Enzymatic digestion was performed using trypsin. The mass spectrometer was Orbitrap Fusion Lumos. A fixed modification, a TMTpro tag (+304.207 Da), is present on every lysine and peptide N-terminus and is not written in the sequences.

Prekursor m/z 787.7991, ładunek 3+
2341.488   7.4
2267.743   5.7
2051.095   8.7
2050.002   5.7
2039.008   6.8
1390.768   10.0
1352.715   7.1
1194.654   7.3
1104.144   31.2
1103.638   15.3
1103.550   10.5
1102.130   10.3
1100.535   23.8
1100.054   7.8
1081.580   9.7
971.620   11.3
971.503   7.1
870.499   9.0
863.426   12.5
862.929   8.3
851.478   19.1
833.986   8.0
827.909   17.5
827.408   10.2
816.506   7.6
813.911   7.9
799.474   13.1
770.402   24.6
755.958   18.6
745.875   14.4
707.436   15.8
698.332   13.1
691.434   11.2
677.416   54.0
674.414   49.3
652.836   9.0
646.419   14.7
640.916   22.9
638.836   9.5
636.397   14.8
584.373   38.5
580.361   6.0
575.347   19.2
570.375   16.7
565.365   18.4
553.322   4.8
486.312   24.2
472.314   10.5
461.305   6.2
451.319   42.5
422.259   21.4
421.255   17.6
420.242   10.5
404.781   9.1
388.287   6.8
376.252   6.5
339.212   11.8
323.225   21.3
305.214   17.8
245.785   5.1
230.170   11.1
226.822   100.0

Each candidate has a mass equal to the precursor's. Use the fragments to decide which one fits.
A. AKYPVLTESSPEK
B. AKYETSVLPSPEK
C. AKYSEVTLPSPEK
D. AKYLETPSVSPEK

Choice A (AKYPVLTESSPEK).

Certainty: near certain, 99%
Assignments:
305.21: tag ion
339.21: y3²⁺
376.25: b1
404.78: b2²⁺
451.32: y1
486.31: b3²⁺
580.36: y2
584.37: b5²⁺
640.92: b6²⁺
677.42: y3
691.43: b7²⁺
755.96: b8²⁺
799.47: b9²⁺
833.99: b10-H2O²⁺
851.48: y5
971.62: b3
1081.58: y7
1194.65: y8
1390.77: y10